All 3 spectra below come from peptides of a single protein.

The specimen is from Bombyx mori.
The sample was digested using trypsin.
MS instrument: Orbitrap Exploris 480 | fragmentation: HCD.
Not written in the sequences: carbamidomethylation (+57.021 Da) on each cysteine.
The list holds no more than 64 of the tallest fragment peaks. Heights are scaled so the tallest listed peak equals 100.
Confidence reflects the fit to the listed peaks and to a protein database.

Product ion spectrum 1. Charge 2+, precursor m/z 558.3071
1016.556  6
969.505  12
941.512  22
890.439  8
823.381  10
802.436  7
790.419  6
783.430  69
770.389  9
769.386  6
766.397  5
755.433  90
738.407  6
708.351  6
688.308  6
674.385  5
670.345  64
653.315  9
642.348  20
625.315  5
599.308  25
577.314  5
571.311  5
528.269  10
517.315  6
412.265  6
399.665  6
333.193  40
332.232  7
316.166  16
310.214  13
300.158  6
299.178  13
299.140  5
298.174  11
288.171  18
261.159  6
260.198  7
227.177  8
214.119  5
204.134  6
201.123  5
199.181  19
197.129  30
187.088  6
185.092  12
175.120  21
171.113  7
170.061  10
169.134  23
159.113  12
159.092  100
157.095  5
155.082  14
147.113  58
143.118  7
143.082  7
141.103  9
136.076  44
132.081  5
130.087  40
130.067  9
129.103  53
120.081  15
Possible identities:
1. RWANAAIWK, highly likely
Explained peaks:
1016.556  6 = unassigned
969.505  12 = b8
941.512  22 = a8
890.439  8 = unassigned
823.381  10 = unassigned
802.436  7 = unassigned
790.419  6 = unassigned
783.430  69 = b7
770.389  9 = unassigned
769.386  6 = unassigned
766.397  5 = b7-17
755.433  90 = a7
738.407  6 = unassigned
708.351  6 = unassigned
688.308  6 = unassigned
674.385  5 = unassigned
670.345  64 = b6
653.315  9 = b6-17
642.348  20 = a6
625.315  5 = unassigned
599.308  25 = b5
577.314  5 = unassigned
571.311  5 = a5
528.269  10 = b4
517.315  6 = y4
412.265  6 = unassigned
399.665  6 = unassigned
333.193  40 = y2
332.232  7 = unassigned
316.166  16 = y2-17
310.214  13 = unassigned
300.158  6 = b5^2+
299.178  13 = unassigned
299.140  5 = unassigned
298.174  11 = unassigned
288.171  18 = unassigned
261.159  6 = unassigned
260.198  7 = unassigned
227.177  8 = unassigned
214.119  5 = unassigned
204.134  6 = unassigned
201.123  5 = unassigned
199.181  19 = unassigned
197.129  30 = unassigned
187.088  6 = unassigned
185.092  12 = unassigned
175.120  21 = unassigned
171.113  7 = unassigned
170.061  10 = unassigned
169.134  23 = unassigned
159.113  12 = unassigned
159.092  100 = immonium W
157.095  5 = unassigned
155.082  14 = unassigned
147.113  58 = y1
143.118  7 = unassigned
143.082  7 = AA internal
141.103  9 = unassigned
136.076  44 = unassigned
132.081  5 = unassigned
130.087  40 = y1-17
130.067  9 = unassigned
129.103  53 = y1-18
120.081  15 = unassigned

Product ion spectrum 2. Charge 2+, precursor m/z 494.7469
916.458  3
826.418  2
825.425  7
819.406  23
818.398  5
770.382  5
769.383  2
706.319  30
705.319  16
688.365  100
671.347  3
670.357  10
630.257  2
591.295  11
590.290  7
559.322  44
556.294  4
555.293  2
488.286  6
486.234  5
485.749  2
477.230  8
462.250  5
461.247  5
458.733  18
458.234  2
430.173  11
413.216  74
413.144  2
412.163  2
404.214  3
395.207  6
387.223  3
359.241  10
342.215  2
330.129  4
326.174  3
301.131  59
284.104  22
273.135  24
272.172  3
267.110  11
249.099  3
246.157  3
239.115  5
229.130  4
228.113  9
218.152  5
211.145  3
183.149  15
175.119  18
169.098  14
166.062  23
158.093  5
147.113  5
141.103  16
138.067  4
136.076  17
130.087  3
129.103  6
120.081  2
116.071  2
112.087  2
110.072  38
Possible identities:
1. YHEAEIAR, almost certain
Explained peaks:
916.458  3 = unassigned
826.418  2 = unassigned
825.425  7 = y7
819.406  23 = unassigned
818.398  5 = unassigned
770.382  5 = unassigned
769.383  2 = unassigned
706.319  30 = unassigned
705.319  16 = unassigned
688.365  100 = y6
671.347  3 = unassigned
670.357  10 = y6-18
630.257  2 = b5
591.295  11 = unassigned
590.290  7 = unassigned
559.322  44 = y5
556.294  4 = unassigned
555.293  2 = unassigned
488.286  6 = y4
486.234  5 = prec-17^2+
485.749  2 = unassigned
477.230  8 = unassigned
462.250  5 = unassigned
461.247  5 = unassigned
458.733  18 = unassigned
458.234  2 = unassigned
430.173  11 = b3
413.216  74 = y7^2+
413.144  2 = unassigned
412.163  2 = b3-18
404.214  3 = y7-18^2+
395.207  6 = unassigned
387.223  3 = unassigned
359.241  10 = y3
342.215  2 = y3-17
330.129  4 = EAE internal
326.174  3 = unassigned
301.131  59 = b2
284.104  22 = unassigned
273.135  24 = a2
272.172  3 = unassigned
267.110  11 = HE internal
249.099  3 = HE-18 internal
246.157  3 = y2
239.115  5 = HE-28 internal
229.130  4 = y2-17
228.113  9 = unassigned
218.152  5 = unassigned
211.145  3 = unassigned
183.149  15 = unassigned
175.119  18 = y1
169.098  14 = unassigned
166.062  23 = unassigned
158.093  5 = y1-17
147.113  5 = unassigned
141.103  16 = unassigned
138.067  4 = unassigned
136.076  17 = immonium Y
130.087  3 = unassigned
129.103  6 = unassigned
120.081  2 = unassigned
116.071  2 = unassigned
112.087  2 = immonium R-17
110.072  38 = immonium H
Another precursor seems to contribute: APIDEGTQR, 2+, precursor 493.75. Ions: b2 169.10, y4 461.25, y5 590.29, y6 705.32, y7 818.40

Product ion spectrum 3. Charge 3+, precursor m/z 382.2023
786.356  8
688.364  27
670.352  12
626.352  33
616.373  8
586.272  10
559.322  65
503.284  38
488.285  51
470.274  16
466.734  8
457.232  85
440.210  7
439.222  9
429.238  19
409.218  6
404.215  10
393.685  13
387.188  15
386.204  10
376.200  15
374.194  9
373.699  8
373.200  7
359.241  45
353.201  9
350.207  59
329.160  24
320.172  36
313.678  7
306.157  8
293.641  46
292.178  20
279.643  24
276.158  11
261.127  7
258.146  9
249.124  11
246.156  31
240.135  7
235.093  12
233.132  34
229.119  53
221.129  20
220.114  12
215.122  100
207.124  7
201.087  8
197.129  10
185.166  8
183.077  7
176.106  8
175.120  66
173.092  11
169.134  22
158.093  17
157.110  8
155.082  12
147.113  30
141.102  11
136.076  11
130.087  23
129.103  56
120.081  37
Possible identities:
1. RYHEAEIAR, almost certain
Explained peaks:
786.356  8 = b6
688.364  27 = y6
670.352  12 = y6-18
626.352  33 = unassigned
616.373  8 = unassigned
586.272  10 = b4
559.322  65 = y5
503.284  38 = unassigned
488.285  51 = y4
470.274  16 = y4-18
466.734  8 = unassigned
457.232  85 = b3
440.210  7 = unassigned
439.222  9 = b3-18
429.238  19 = a3
409.218  6 = unassigned
404.215  10 = y7-18^2+
393.685  13 = b6^2+
387.188  15 = unassigned
386.204  10 = unassigned
376.200  15 = prec-18^3+
374.194  9 = unassigned
373.699  8 = unassigned
373.200  7 = unassigned
359.241  45 = y3
353.201  9 = unassigned
350.207  59 = unassigned
329.160  24 = b5^2+
320.172  36 = b2
313.678  7 = unassigned
306.157  8 = unassigned
293.641  46 = b4^2+
292.178  20 = a2
279.643  24 = unassigned
276.158  11 = unassigned
261.127  7 = unassigned
258.146  9 = unassigned
249.124  11 = unassigned
246.156  31 = y2
240.135  7 = unassigned
235.093  12 = unassigned
233.132  34 = unassigned
229.119  53 = b3^2+
221.129  20 = unassigned
220.114  12 = b3-18^2+
215.122  100 = unassigned
207.124  7 = unassigned
201.087  8 = EA internal
197.129  10 = unassigned
185.166  8 = unassigned
183.077  7 = EA-18 internal
176.106  8 = unassigned
175.120  66 = y1
173.092  11 = EA-28 internal
169.134  22 = unassigned
158.093  17 = y1-17
157.110  8 = y1-18
155.082  12 = unassigned
147.113  30 = unassigned
141.102  11 = unassigned
136.076  11 = immonium Y
130.087  23 = unassigned
129.103  56 = unassigned
120.081  37 = unassigned

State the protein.
Secreted protein acidic and rich in cysteine (732958, Q1HPY3).

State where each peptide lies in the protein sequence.
RYHEAEIAR (65-73), YHEAEIAR (66-73), RWANAAIWK (231-239).

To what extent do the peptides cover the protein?
Coverage: 18 of 317 residues, 6%.